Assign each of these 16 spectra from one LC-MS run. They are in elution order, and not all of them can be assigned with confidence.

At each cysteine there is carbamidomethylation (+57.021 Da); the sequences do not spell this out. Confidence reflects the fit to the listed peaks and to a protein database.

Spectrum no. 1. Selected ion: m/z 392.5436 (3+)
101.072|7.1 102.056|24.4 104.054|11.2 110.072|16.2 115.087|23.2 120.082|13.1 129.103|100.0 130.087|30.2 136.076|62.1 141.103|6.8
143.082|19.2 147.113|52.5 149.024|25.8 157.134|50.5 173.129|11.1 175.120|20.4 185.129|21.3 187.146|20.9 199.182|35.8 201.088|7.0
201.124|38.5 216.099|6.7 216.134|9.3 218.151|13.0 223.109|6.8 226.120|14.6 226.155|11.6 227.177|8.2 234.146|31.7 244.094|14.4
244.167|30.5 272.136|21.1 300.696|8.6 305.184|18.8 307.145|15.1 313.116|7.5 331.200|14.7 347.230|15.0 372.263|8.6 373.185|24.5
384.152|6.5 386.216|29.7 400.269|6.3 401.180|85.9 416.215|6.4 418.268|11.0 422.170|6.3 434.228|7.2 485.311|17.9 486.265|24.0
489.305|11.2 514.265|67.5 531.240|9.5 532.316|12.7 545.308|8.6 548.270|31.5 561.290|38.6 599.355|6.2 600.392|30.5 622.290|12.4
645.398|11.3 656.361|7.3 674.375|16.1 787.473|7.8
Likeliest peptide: RDELINESAK picked at isotope +1
Confidence: 99%
Calculated monoisotopic mass: 1173.5990 Da | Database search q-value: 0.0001 | Protein: ATP-binding cassette transporter (SNQ2, A0A1D8PQ95) | Residues: 1134-1143 | Organism: Candida albicans
Matched peaks:
102.056	imm E
129.103	y1-H2O
130.087	y1-NH3
147.113	y1
201.124	y2-NH3
218.151	y2
272.136	b2
305.184	y3
373.185	a3
384.152	b3-NH3
401.180	b3
416.215	y4-H2O
434.228	y4
514.265	b4
531.240	y5-NH3
548.270	y5

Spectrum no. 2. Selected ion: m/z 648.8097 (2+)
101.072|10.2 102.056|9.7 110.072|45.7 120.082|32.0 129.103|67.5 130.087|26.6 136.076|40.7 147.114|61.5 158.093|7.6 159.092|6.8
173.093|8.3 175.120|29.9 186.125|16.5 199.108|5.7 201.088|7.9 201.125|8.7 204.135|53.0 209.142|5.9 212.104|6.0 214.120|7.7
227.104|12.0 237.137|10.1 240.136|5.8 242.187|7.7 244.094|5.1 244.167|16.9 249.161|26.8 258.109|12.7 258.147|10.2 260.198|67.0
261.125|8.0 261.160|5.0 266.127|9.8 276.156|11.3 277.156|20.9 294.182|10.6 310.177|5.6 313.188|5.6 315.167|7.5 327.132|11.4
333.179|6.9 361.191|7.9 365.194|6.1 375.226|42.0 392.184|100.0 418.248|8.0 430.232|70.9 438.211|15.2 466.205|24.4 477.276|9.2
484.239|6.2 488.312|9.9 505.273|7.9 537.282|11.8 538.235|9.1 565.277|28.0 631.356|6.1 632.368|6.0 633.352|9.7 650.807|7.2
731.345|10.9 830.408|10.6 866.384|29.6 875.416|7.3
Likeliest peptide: AEGAHVWDPEGK picked at isotope +1
Confidence: 99%
Calculated monoisotopic mass: 1294.5942 Da | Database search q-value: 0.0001 | Protein: Ornithine aminotransferase (CAR2, A0A1D8PL14) | Residues: 36-47 | Organism: Candida albicans
Matched peaks:
102.056	imm E
110.072	imm H
129.103	y1-H2O
130.087	y1-NH3
147.114	y1
159.092	imm W
173.093	a2
186.125	y2-H2O
201.088	b2
204.135	y2
258.109	b3
266.127	int GAH
315.167	y3-H2O
333.179	y3
365.194	int GAHV
430.232	y4
438.211	a5
466.205	b5
484.239	y8²⁺
537.282	a6
565.277	b6
731.345	y6
830.408	y7
866.384	b8

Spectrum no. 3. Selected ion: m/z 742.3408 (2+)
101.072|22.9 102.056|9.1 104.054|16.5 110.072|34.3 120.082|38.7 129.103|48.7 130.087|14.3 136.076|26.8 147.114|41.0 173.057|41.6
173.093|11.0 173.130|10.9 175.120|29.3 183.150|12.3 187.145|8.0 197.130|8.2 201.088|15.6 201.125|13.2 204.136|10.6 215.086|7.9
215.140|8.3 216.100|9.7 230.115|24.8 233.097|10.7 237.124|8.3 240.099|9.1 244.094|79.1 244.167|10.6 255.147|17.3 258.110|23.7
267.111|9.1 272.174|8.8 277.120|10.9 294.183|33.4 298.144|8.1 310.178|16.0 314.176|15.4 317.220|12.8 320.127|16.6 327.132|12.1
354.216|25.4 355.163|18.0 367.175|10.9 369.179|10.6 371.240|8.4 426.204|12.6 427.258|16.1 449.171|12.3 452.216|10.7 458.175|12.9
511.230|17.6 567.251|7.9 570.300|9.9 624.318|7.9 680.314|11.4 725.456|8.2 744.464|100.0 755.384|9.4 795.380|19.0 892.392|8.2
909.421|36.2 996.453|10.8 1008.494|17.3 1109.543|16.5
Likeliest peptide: DGAMTVNGNLGSHPN
Confidence: 99%
Calculated monoisotopic mass: 1482.6521 Da | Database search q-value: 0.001 | Protein: Peroxisomal catalase (CAT1, O13289) | Residues: 368-382 | Organism: Candida albicans | Cleavage: one end was not made by the enzyme
Matched peaks:
104.054	imm M
110.072	imm H
173.057	b2
216.100	a3
230.115	y2
244.094	b3
367.175	y3
458.175	b5-H2O
511.230	y5
624.318	y6
795.380	y8
892.392	y9-NH3
909.421	y9
1008.494	y10
1109.543	y11

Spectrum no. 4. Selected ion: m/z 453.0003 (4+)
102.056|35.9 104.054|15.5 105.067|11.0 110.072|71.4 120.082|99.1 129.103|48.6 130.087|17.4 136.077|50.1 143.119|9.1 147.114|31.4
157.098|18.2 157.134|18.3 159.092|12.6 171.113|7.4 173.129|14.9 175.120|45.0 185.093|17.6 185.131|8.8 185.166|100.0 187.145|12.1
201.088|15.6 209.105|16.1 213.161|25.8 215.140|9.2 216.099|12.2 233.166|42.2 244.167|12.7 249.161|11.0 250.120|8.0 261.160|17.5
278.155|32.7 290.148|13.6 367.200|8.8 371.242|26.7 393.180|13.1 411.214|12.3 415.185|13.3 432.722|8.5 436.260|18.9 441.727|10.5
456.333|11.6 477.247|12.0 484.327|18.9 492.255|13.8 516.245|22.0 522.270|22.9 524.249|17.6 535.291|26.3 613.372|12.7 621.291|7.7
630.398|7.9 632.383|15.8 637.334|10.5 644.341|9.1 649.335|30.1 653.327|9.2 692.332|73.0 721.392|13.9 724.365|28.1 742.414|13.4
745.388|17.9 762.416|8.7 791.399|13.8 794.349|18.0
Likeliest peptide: RLTLEEIAHTKPEDR picked at isotope +1
Confidence: 99%
Calculated monoisotopic mass: 1806.9588 Da | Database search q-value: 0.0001 | Protein: ER oxidoreductin (ERO1, A0A1D8PER8) | Residues: 495-509 | Organism: Candida albicans
Matched peaks:
102.056	imm E
110.072	imm H
175.120	y1
290.148	y2
371.242	b3
432.722	y7-H2O²⁺
441.727	y7²⁺
456.333	a4
477.247	y8²⁺
484.327	b4
516.245	y4
613.372	b5
644.341	y5
742.414	b6
745.388	y6

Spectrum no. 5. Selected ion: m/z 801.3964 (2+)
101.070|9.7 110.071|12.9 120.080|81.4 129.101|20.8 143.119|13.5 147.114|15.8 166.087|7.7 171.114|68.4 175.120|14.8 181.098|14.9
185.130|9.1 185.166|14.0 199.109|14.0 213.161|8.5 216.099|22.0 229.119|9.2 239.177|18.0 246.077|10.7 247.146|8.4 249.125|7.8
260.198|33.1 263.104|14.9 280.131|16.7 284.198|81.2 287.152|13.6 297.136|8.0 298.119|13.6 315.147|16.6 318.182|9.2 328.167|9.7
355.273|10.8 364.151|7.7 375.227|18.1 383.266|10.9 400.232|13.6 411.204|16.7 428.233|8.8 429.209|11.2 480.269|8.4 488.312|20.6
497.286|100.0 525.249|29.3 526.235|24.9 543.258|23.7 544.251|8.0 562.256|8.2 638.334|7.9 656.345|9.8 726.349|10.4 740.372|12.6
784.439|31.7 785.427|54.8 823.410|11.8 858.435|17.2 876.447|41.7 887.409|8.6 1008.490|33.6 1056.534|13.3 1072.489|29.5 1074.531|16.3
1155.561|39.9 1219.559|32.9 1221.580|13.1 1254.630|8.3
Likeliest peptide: KATQSTTSAPTFTNF
Confidence: 90%
Calculated monoisotopic mass: 1600.7733 Da | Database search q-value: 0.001 | Protein: dihydrolipoyllysine-residue succinyltransferase (KGD2, A0A1D8PTH3) | Residues: 193-207 | Organism: Candida albicans | Cleavage: one end was not made by the enzyme
Matched peaks:
101.070	imm Q
120.080	imm F
166.087	y1
263.104	y2-NH3
280.131	y2
364.151	y3-NH3
726.349	y6
858.435	b9-H2O
876.447	b9
1056.534	b11-H2O

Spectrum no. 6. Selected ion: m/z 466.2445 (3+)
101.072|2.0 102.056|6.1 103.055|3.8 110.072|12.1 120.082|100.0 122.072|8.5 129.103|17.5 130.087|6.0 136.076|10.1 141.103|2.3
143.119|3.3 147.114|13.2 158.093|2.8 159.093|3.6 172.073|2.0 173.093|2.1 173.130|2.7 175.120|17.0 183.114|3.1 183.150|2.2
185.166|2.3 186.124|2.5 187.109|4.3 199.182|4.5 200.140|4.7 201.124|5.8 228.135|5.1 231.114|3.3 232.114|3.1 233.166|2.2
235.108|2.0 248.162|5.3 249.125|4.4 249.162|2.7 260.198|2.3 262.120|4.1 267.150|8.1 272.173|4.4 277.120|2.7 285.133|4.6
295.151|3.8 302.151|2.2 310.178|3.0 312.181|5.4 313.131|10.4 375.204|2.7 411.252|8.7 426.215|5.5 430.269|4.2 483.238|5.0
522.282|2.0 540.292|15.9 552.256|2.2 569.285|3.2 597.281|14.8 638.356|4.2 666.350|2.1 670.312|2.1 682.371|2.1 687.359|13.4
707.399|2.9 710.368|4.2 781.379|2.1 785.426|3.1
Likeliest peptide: NLLDSNTSQYIK picked at isotope +1
Confidence: 60%
Matched peaks:
101.072	imm Q
129.103	y1-H2O
130.087	y1-NH3
136.076	imm Y
147.114	y1
200.140	a2
228.135	b2
260.198	y2
638.356	y5

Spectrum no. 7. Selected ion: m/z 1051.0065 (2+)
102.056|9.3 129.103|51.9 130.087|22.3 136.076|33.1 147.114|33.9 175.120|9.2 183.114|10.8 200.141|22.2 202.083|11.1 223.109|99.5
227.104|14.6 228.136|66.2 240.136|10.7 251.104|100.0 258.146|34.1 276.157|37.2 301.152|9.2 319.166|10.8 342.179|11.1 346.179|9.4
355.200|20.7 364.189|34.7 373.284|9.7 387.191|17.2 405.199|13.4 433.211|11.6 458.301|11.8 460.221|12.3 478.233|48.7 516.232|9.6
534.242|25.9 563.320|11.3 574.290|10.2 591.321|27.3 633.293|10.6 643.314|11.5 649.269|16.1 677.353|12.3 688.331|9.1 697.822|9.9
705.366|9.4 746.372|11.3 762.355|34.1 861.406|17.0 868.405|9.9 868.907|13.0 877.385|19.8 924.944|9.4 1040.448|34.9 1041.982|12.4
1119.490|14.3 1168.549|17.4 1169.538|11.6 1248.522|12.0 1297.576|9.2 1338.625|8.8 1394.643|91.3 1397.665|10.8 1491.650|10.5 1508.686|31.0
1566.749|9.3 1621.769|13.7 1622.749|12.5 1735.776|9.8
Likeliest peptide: SYLNLNPEKYDLDEEEK picked at isotope +2
Confidence: 99%
Calculated monoisotopic mass: 2097.9742 Da | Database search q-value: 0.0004 | Protein: DNA-directed RNA polymerase (RPO41, A0A1D8PCA4) | Residues: 80-96 | Organism: Candida albicans
Matched peaks:
102.056	imm E
129.103	y1-H2O
130.087	y1-NH3
136.076	imm Y
147.114	y1
200.141	int LN-CO
223.109	a2
227.104	int PE
228.136	int LN
251.104	b2
258.146	y2-H2O
276.157	y2
342.179	int NLN
346.179	b3-H2O
355.200	int PEK
364.189	b3
387.191	y3-H2O
405.199	y3
460.221	b4-H2O
478.233	b4
516.232	y4-H2O
534.242	y4
563.320	a5
574.290	b5-NH3
591.321	b5
633.293	int PEKYD
649.269	y5
688.331	b6-NH3
697.822	y11²⁺
705.366	b6
746.372	int PEKYDL
762.355	y6
868.405	y14²⁺
868.907	y14²⁺ isotope
877.385	y7
924.944	y15²⁺
1040.448	y8
1168.549	y9
1297.576	y10
1394.643	y11
1491.650	y12-NH3
1508.686	y12
1621.769	y13

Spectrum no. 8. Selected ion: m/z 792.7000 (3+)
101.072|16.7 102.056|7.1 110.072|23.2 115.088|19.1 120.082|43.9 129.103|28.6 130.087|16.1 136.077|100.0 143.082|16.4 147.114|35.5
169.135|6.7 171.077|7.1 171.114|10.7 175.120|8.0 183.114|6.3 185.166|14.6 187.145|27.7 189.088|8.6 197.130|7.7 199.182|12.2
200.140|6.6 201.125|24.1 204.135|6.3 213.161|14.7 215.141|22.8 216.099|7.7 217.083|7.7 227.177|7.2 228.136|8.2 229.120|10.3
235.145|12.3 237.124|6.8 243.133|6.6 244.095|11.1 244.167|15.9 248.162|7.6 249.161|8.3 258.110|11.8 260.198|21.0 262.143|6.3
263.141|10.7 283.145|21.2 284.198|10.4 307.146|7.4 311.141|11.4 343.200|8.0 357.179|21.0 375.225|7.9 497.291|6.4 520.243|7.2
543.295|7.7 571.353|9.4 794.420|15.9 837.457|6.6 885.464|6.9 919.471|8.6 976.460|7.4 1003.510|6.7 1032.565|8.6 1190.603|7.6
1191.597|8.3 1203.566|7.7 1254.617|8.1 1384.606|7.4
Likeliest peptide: AADTYNELLDSYNEHTYDLK picked at isotope +1
Confidence: 85%
Calculated monoisotopic mass: 2374.0601 Da | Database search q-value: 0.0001 | Protein: Dck1p (DCK1, A0A1D8PH11) | Residues: 1474-1493 | Organism: Candida albicans
Matched peaks:
102.056	imm E
110.072	imm H
115.088	a2
129.103	y1-H2O
130.087	y1-NH3
136.077	imm Y
143.082	b2
147.114	y1
258.110	b3
260.198	y2
357.179	int NEL
375.225	y3
520.243	int YNEL
1384.606	y11

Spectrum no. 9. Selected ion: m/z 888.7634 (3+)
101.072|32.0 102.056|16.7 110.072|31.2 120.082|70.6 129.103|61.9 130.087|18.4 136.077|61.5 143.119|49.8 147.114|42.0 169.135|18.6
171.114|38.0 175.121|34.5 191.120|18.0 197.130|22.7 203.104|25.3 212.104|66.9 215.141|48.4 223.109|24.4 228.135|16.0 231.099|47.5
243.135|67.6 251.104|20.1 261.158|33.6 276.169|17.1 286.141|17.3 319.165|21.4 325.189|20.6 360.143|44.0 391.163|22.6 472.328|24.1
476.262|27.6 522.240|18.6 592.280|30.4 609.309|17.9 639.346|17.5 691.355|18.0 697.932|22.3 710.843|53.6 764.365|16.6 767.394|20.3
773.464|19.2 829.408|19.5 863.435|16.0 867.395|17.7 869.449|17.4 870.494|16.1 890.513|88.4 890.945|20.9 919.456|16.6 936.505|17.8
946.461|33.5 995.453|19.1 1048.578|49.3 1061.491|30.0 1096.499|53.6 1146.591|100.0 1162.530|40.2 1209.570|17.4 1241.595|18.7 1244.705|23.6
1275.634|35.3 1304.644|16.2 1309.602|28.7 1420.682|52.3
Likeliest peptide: GLAQQM[Oxidation]ERDPVLFTDGSYYDLTK picked at isotope +1
Confidence: 90%
Calculated monoisotopic mass: 2662.2585 Da | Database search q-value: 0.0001 | Protein: Acyl-coenzyme A oxidase (POX1-3, Q5AJD9) | Residues: 50-72 | Organism: Candida albicans
Matched peaks:
101.072	imm Q
102.056	imm E
120.082	imm F
129.103	y1-H2O
130.087	y1-NH3
136.077	imm Y
143.119	a2
147.114	y1
171.114	b2
476.262	y4
522.240	y9-H2O²⁺
639.346	y5
946.461	y8
1061.491	y9
1162.530	y10
1241.595	b11
1309.602	y11

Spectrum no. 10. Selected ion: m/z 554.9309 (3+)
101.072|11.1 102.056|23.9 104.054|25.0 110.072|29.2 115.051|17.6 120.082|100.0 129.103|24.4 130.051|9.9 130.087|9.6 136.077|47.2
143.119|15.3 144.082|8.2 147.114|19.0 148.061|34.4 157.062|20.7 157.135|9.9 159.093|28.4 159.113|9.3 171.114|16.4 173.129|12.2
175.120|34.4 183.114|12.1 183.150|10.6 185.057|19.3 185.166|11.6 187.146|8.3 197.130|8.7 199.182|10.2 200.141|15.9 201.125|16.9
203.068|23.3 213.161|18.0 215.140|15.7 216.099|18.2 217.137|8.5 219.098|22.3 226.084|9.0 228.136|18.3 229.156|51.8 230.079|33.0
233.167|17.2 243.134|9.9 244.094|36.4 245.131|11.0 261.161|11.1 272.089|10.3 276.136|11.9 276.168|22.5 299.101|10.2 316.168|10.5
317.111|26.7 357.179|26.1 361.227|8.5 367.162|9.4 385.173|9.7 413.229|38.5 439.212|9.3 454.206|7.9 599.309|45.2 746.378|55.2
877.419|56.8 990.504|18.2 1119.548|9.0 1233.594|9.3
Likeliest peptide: SN[Deamidated]NINEIMFWHTR
Confidence: 90%
Also possible: SNN[Deamidated]INEIMFWHTR (5%)
The fragments leave the site open.
Calculated monoisotopic mass: 1661.7620 Da | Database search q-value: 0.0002 | Protein: Mitochondrial 54S ribosomal protein YmL15 (CAALFM_C112610WA, Q59M32) | Residues: 151-163 | Organism: Candida albicans
Matched peaks (top candidate):
102.056	imm E
104.054	imm M
110.072	imm H
120.082	imm F
159.093	imm W
175.120	y1
185.057	b2-H2O
200.141	int NI-CO
203.068	b2
215.140	int EI-CO
216.099	int NE-CO
226.084	int NE-H2O
228.136	int NI
230.079	int N[Deamidated]N
243.134	int EI
244.094	int NE
276.168	y2
299.101	b3-H2O
317.111	b3
357.179	int INE
413.229	y3
439.212	y6²⁺
599.309	y4
746.378	y5
877.419	y6
990.504	y7
1119.548	y8
1233.594	y9

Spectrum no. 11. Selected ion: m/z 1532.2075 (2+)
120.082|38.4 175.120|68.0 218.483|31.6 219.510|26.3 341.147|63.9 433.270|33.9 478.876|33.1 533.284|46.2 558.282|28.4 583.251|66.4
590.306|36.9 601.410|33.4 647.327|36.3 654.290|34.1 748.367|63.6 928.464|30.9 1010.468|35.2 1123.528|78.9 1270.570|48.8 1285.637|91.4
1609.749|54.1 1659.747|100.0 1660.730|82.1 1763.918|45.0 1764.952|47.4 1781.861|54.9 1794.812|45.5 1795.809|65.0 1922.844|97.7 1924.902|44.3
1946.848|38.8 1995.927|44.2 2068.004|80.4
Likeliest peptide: GNAPAGDAGNPFAGAGGAGGPQFNFNTGGPGGFR picked at isotope +1
Confidence: 90%
Calculated monoisotopic mass: 3061.3815 Da | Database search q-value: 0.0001 | Protein: Type II HSP40 co-chaperone (SIS1, Q59V92) | Residues: 74-107 | Organism: Candida albicans
Matched peaks:
120.082	imm F
175.120	y1
341.147	int PAGD
533.284	y5
583.251	b7
590.306	y6
647.327	y7
654.290	b8
748.367	y8
1123.528	y11
1609.749	y16
1794.812	y19
1795.809	y19 isotope
1922.844	b23-NH3

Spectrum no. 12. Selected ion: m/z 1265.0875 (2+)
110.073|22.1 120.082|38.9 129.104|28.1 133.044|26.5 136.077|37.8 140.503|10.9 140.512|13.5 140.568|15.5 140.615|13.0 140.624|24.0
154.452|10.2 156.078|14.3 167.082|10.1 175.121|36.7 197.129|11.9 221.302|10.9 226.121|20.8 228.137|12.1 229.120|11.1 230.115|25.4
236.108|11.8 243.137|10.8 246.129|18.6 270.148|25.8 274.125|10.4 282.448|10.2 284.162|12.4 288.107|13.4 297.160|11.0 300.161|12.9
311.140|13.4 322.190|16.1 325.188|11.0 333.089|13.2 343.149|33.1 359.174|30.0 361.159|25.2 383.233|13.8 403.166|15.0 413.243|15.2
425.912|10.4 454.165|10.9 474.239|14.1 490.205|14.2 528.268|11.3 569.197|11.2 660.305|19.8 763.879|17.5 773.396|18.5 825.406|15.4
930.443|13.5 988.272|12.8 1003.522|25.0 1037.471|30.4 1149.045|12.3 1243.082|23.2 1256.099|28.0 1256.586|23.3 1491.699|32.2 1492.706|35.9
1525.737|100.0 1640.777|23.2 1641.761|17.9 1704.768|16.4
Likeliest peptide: TQFYERPDSFLASFQMEEFR picked at isotope +1
Confidence: 80%
Matched peaks:
120.082	imm F
136.077	imm Y
175.121	y1
230.115	b2
322.190	y2
359.174	b3-H2O
930.443	y15²⁺
1037.471	b8
1491.699	y12
1492.706	y12 isotope

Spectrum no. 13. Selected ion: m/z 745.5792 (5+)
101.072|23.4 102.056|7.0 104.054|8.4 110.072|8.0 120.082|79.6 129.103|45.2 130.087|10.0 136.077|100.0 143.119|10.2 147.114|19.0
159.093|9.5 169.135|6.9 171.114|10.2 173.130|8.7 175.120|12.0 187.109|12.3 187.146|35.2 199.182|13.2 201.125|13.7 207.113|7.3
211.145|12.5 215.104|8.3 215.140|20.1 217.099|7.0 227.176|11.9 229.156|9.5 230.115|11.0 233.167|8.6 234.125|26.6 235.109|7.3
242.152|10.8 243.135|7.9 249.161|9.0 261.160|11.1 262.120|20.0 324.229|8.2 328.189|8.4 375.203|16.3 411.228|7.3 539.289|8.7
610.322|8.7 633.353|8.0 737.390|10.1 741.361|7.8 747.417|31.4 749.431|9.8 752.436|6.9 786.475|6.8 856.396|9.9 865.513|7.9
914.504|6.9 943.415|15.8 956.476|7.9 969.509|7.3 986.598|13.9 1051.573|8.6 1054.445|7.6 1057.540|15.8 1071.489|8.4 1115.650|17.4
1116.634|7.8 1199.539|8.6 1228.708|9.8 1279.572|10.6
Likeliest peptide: STKPPIQLFGIDGTYANALYSATIQQSDMAQTYK picked at isotope +2
Confidence: 85%
Calculated monoisotopic mass: 3720.8345 Da | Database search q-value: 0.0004 | Protein: ATP synthase subunit 5, mitochondrial (ATP5, Q5A7P7) | Residues: 16-49 | Organism: Candida albicans
Matched peaks:
101.072	imm Q
104.054	imm M
120.082	imm F
129.103	y1-H2O
130.087	y1-NH3
136.077	imm Y
147.114	y1
159.093	b3²⁺
411.228	y3
539.289	y4
610.322	y5
741.361	y6
752.436	b7
856.396	y7
865.513	b8
943.415	y8
1051.573	b10-H2O
1054.445	y9-NH3
1071.489	y9
1199.539	y10

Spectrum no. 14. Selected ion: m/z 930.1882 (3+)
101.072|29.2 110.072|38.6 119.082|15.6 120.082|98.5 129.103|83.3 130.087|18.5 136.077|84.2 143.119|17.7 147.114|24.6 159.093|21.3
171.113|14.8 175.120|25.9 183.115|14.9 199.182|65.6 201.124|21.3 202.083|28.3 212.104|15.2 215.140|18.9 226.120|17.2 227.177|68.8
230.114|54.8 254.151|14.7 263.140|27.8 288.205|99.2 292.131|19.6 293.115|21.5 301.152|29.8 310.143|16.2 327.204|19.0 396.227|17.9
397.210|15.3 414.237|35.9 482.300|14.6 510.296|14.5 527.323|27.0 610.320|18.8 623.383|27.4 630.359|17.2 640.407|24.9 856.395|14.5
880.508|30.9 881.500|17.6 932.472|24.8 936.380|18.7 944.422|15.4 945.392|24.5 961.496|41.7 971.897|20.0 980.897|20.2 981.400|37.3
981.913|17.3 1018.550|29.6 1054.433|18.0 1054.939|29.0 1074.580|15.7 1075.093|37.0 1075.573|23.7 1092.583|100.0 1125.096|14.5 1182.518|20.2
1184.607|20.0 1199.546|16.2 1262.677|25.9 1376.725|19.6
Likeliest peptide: LLLSNVLITGGTSAANGLPDHIINDLR picked at isotope +1
Confidence: 90%
Calculated monoisotopic mass: 2786.5290 Da | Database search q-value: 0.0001 | Protein: Uncharacterized protein (ARP7, A0A1D8PCZ5) | Residues: 268-294 | Organism: Candida albicans
Matched peaks:
110.072	imm H
175.120	y1
199.182	a2
212.104	int SAA-H2O
227.177	b2
230.114	int SAA
288.205	y2
301.152	int SNV
327.204	int NVL
414.237	int LSNV
623.383	b6-NH3
630.359	y5
640.407	b6
880.508	y7
961.496	y19²⁺
1074.580	y21²⁺
1092.583	y9
1376.725	y12

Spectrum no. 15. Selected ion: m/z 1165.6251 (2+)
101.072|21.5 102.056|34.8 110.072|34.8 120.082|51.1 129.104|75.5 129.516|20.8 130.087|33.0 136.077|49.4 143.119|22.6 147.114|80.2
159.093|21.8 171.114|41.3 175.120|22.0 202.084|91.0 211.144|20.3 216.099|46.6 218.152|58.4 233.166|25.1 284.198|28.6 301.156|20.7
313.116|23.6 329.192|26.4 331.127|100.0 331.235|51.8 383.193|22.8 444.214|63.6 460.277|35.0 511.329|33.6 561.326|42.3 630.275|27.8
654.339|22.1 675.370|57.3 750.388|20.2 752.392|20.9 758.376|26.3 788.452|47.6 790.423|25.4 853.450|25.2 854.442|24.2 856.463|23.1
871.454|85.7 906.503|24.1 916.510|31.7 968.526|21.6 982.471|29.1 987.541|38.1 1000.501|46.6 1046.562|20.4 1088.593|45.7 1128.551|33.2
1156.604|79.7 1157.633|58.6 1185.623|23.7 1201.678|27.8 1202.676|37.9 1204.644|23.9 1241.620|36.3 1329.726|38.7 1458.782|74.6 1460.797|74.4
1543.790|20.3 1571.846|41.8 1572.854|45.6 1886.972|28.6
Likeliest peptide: NSELADKIEQLTAQLNTELAK picked at isotope +1
Confidence: 99%
Calculated monoisotopic mass: 2328.2173 Da | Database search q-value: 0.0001 | Protein: Slk19p (KER1, Q5ADT0) | Residues: 467-487 | Organism: Candida albicans
Matched peaks:
101.072	imm Q
102.056	imm E
129.104	y1-H2O
130.087	y1-NH3
147.114	y1
202.084	b2
216.099	int NT
218.152	y2
313.116	b3-H2O
331.127	b3
331.235	y3
444.214	b4
460.277	y4
561.326	y5
630.275	b6
675.370	y6
758.376	b7
788.452	y7
853.450	b8-H2O
854.442	b8-NH3
871.454	b8
916.510	y8
982.471	b9-H2O
987.541	y9
1000.501	b9
1088.593	y10
1128.551	b10
1156.604	precursor-NH3²⁺
1201.678	y11
1202.676	y11 isotope
1241.620	b11
1329.726	y12
1458.782	y13
1571.846	y14
1572.854	y14 isotope

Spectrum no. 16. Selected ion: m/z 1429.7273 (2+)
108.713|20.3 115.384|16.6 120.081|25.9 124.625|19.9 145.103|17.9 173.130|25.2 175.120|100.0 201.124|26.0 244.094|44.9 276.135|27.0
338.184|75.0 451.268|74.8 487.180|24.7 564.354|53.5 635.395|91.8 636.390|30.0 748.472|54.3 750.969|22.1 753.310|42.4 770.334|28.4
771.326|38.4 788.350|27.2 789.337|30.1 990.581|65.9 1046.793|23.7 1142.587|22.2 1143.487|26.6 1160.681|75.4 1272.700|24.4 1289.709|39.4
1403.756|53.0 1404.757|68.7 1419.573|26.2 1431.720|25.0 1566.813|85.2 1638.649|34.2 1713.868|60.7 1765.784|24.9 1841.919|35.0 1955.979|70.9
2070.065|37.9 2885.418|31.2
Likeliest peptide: SLTNENEINQFYNEGINQLALLYR picked at isotope +2
Confidence: 95%
Calculated monoisotopic mass: 2855.4090 Da | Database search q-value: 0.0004 | Protein: Complex 1 LYR protein domain-containing protein (CAALFM_C405820WA, A0A1D8PMF5) | Residues: 43-66 | Organism: Candida albicans
Matched peaks:
120.081	imm F
173.130	a2
175.120	y1
201.124	b2
244.094	int NE
276.135	int QF
338.184	y2
451.268	y3
487.180	int NENE
564.354	y4
635.395	y5
748.472	y6
770.334	b7-H2O
771.326	b7-NH3
788.350	b7
990.581	y8
1160.681	y10
1272.700	y11-NH3
1289.709	y11
1403.756	y12
1404.757	y12 isotope
1566.813	y13
1713.868	y14
1841.919	y15
1955.979	y16

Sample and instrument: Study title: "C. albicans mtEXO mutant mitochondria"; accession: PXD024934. Sample source (organism): Candida albicans. Sample conditions: material: isolated mitochondria; extract: FASP trypsin digest. The enzyme used for digestion was trypsin. Tandem mass spectra were obtained on LTQ Orbitrap Elite by means of HCD fragmentation.